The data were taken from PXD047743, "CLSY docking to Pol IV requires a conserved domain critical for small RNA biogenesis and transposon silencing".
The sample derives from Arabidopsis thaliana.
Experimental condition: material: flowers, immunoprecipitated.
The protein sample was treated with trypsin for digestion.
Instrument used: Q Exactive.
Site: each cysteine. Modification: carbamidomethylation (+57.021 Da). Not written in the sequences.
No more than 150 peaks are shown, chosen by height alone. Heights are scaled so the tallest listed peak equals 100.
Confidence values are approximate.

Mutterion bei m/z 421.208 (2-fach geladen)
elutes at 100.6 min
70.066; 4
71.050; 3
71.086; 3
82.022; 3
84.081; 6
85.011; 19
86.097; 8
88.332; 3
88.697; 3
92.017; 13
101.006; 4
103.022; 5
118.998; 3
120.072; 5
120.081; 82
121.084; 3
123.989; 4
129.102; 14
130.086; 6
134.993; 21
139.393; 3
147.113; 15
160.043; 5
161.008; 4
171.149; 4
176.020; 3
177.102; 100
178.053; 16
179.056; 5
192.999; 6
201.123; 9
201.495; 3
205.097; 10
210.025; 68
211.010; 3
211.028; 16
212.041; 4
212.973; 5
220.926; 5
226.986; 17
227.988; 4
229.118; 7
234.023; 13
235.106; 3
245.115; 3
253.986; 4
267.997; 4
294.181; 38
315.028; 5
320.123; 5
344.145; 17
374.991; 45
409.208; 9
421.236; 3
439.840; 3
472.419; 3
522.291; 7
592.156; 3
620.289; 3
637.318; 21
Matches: {"GFDLDFK": "98%"}
Calculated mass: 840.4018 Da
Explained intensity: 51%
Bond coverage: 5 of 6
Measured neutral mass: 840.401 Da
Fragment annotation: 84.081 (Imm-K-NH3), 86.097 (Imm-L/I), 120.081 (Imm-F), 121.084 (Imm-F iso1), 129.102 (y1-H2O), 130.086 (y1-NH3), 147.113 (y1), 177.102 (a2), 201.123 (internal DL-CO), 205.097 (b2), 229.118 (internal DL), 294.181 (y2), 320.123 (b3), 344.145 (internal DLD), 409.208 (y3), 522.291 (y4), 620.289 (y5-NH3), 637.318 (y5)